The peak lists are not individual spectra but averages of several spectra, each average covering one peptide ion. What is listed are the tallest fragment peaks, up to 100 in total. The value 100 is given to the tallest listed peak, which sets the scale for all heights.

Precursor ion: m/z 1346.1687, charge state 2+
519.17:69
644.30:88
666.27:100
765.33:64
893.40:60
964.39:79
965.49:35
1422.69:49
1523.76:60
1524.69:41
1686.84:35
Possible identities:
- LFVGNLPYTYTSEELAQVFSEAGR | 90%
Molecular formula: C123H183N29O39
Bonds covered: 9 of 23
Residues the ladder does not order: L1-L6, P7-T9, S12-L15, S20-R24
Labelled peaks: {"y6": 666.27, "b6": 644.30, "y9": 964.39, "y5": 519.17, "y7": 765.33, "y14": 1523.76, "y8": 893.40, "y13": 1422.69, "y14 iso1": 1524.69, "y9 iso1": 965.49, "y15": 1686.84}

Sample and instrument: Taxonomy: Zea mays. Fragmented by HCD. Fragments were measured at unit resolution, so match them within 0.5 m/z.